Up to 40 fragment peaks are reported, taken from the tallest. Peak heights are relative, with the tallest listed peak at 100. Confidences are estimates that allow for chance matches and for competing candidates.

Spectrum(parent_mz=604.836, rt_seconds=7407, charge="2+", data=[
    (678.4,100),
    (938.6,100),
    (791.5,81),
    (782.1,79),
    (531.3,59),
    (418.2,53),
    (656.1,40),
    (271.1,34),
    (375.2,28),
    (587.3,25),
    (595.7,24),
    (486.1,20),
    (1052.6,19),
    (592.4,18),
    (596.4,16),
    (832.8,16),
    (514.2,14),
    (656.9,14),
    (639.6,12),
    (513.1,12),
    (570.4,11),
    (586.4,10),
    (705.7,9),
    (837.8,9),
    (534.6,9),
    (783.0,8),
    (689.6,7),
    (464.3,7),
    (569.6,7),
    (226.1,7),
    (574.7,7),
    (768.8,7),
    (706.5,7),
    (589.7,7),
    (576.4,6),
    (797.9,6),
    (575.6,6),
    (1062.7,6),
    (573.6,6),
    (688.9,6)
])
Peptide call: [+57.0215]-VNFLFGDIVK
ID confidence: 75%
Competing matches: [+57.0215]-VNFLFGDLVK [5%]
Neutral mass: 1207.657 Da
Fragment annotation, taking the likeliest candidate: y(6) = 678.4 | y(7) = 791.5 | y(8) = 938.6 | y(9) = 1052.6 | b(2) = 271.1 | b(3) = 418.2 | b(9) = 1062.7 | b(4)-NH3 or y(5)-NH3 = 514.2 | y(5) or b(4) = 531.3 | p-H2O++ = 595.7

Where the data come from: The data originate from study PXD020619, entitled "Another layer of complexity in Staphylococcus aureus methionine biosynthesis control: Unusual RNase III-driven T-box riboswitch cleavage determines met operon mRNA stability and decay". Sample: Staphylococcus aureus subsp. aureus str. Newman. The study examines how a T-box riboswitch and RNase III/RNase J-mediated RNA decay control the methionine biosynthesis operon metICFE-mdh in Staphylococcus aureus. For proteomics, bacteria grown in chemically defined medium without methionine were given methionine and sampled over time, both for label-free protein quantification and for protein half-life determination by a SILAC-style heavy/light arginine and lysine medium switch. Sample details: strain: Newman; material: cells; medium: chemically defined medium without methionine; treatment: methionine addition after methionine deprivation; dose: 10 mM methionine; time: 60 min after methionine addition; method: Orbitrap Elite, label-free. The digestion used trypsin. Method used for fragmentation: CID. Fragments were measured at unit resolution, so match them within 0.5 m/z.